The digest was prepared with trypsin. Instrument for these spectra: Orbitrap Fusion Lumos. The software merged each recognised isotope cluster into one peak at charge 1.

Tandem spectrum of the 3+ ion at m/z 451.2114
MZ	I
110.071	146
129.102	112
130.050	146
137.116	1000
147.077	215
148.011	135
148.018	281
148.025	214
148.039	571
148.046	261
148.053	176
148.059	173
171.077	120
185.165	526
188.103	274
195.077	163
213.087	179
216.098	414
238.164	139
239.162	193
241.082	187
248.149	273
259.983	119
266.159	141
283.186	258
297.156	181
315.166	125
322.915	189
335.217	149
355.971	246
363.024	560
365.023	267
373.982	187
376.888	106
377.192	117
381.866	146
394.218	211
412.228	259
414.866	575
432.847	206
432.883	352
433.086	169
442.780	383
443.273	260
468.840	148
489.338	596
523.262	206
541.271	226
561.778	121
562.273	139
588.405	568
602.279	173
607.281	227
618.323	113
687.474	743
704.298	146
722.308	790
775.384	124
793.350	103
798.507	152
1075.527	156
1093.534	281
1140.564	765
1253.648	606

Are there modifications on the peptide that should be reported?
Yes, the peptide bears a heavy SILAC label on K4 and a heavy SILAC label on K10.

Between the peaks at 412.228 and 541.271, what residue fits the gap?
Delta = 129.043; match: glutamate (E) (residue mass 129.043).

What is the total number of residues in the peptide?
It contains 11 residues.

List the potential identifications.
EETK[Label:13C(6)15N(2)]EDAEEK[Label:13C(6)15N(2)]Q
Reliability: 98%
Other candidates: -

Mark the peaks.
mz,ion
130.05,y1-NH3
147.08,y1
241.08,b2-H2O
266.16,y2-NH3
283.19,y2
394.22,y3-H2O
412.23,y3
523.26,y4-H2O
541.27,y4
607.28,b5-H2O
722.31,b6-H2O
793.35,b7-H2O
1075.53,y9-H2O
1093.53,y9

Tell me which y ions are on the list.
y1, y2, y3, y4 and y9.

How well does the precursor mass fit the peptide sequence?
Compared with the calculated m/z (451.2113), the error amounts to +0.2 ppm.

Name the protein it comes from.
Ran-specific GTPase-activating protein (RANBP1, P43487), residues 191 to 201.

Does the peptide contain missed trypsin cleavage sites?
No.